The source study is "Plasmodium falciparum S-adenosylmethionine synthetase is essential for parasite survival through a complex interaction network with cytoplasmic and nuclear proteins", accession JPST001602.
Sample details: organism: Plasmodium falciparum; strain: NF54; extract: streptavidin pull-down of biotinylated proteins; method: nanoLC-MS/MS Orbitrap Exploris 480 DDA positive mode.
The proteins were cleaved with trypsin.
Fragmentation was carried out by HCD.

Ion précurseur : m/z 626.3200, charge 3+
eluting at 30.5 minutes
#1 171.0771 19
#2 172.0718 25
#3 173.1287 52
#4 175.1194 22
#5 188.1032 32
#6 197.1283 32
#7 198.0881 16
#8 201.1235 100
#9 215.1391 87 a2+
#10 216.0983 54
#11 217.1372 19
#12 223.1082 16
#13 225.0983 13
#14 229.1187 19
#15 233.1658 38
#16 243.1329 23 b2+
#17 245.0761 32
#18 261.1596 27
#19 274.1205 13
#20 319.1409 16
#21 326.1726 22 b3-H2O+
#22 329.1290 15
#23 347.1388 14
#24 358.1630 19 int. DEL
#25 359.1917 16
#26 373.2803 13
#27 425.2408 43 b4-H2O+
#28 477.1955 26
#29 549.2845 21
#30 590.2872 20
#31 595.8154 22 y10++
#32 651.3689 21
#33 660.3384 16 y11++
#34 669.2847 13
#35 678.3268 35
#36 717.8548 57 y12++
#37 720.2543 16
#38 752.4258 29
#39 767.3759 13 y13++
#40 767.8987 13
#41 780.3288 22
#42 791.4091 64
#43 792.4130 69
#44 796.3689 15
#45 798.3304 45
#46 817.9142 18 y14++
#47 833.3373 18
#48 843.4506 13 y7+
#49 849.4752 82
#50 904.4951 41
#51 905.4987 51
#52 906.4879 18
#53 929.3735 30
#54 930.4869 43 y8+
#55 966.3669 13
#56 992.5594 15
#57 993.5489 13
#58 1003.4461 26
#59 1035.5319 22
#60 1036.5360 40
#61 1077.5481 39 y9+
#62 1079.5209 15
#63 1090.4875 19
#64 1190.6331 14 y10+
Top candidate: EITVDELFSSNRPNQK
Certainty: high
Mods: none
Monoisotopic mass: 1875.9327 Da
Matched intensity: 23%
Backbone bonds with an ion: 8 of 15
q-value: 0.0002
Order taken from the database: E1-I2, S10-K16
Probable co-eluting peptide: NTMILEIC[+57.0215]TR [z=2] - y1+ 175.12, b2+ 216.10, b3+ 347.14, y4+ 549.28, y5+ 678.33, y6+ 791.41, y7+ 904.50, y8+ 1035.53